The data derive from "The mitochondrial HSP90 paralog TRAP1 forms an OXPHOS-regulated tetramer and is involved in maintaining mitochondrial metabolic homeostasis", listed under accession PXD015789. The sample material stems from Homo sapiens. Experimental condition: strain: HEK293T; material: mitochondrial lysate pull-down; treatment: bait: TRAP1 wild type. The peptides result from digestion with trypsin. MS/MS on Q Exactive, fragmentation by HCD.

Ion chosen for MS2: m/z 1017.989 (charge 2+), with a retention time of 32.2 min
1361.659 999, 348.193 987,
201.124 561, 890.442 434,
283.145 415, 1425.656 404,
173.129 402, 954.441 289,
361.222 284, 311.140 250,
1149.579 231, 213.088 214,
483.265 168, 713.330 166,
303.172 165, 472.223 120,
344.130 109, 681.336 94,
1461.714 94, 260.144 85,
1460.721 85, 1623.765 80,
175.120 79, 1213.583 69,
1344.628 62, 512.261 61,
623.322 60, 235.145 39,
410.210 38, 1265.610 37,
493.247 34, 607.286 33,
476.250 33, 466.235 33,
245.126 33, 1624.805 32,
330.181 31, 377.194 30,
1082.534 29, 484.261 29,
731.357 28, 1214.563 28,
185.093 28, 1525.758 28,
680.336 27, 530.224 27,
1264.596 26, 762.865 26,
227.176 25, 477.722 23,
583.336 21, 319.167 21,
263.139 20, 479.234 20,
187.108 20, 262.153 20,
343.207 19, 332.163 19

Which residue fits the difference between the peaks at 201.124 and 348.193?
Here the gap is 147.069, a match for phenylalanine (F) with its residue mass of 147.068.

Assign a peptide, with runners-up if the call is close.
SIFYVPDMKPSM(ox)FDVSR
Confidence: secure, 99%

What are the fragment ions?
1361.659 y12-64 | 348.193 b3 | 201.124 b2 | 890.442 y8-64 | 283.145 internal FY-28 | 1425.656 y12 | 173.129 a2 | 954.441 y8 | 361.222 y3 | 311.140 internal FY | 1149.579 y10-64 | 213.088 internal PD | 713.330 y12(2+) | 472.223 internal PDMK | 344.130 internal PDM | 681.336 y12-64(2+) | 1461.714 y13-64+i | 260.144 internal MK | 1460.721 y13-64 | 175.120 y1 | 1213.583 y10 | 623.322 y5 | 235.145 internal YV-28 | 410.210 internal FYV | 1265.610 b11 | 493.247 b4-18 | 607.286 y10(2+) | 476.250 y4 | 245.126 y2-17 | 330.181 b3-18 | 1082.534 y9 | 185.093 internal PS | 762.865 y13(2+) | 477.722 y8(2+) | 263.139 internal YV | 187.108 internal VS | 262.153 y2 | 343.207 y3-18

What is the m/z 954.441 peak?
The peak at m/z 954.441 comes from y8, that is, the last 8 residues (PSMFDVSR), charge 1+.

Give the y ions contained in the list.
y1, y2, y3, y4, y5, y8, y9, y10, y12 and y13.

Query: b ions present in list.
b2, b3 and b11.